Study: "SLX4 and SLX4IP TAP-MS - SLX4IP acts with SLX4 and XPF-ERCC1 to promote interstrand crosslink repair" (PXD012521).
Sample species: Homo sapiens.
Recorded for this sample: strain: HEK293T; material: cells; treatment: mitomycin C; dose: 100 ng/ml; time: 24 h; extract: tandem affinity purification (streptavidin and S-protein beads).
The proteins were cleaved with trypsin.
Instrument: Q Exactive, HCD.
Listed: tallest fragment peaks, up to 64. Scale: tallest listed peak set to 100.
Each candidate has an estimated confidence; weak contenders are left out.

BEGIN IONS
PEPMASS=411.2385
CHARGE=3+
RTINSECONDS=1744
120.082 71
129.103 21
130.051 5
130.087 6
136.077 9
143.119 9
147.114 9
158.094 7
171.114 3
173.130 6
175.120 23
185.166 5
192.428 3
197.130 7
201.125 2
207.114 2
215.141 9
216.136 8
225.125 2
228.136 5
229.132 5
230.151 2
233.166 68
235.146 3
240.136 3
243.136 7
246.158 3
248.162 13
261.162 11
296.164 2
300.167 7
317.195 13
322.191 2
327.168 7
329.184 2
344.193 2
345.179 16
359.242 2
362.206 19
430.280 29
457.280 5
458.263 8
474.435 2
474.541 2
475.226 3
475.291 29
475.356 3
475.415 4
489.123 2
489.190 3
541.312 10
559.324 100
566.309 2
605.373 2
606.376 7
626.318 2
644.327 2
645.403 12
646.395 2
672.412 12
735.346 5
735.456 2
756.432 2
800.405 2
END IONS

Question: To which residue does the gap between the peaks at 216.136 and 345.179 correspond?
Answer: Taking the difference yields 129.043, in agreement with glutamate (E), residue mass 129.043.

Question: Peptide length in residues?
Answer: 11 residues long.

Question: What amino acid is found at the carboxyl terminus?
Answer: Lysine, written K.

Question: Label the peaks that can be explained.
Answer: 147.114: y1 | 248.162: y2 | 362.206: y3 | 475.291: y4 | 645.403: y6 | 216.136: b2 | 345.179: b3 | 458.263: b4 | 644.327: b6 | 129.103: y1-H2O | 130.087: y1-NH3 | 230.151: y2-H2O | 344.193: y3-H2O | 457.280: y4-H2O | 756.432: y7-H2O | 327.168: b3-H2O | 626.318: b6-H2O | 329.184: internal INT

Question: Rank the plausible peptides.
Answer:
* SKELEGLINTK [0.99]
Probable second peptide in the scan: FIEIAAR/2 at m/z 410.24, with 175.120: y1 | 246.158: y2 | 261.162: b2 | 317.195: y3 | 430.280: y4 | 559.324: y5 | 672.412: y6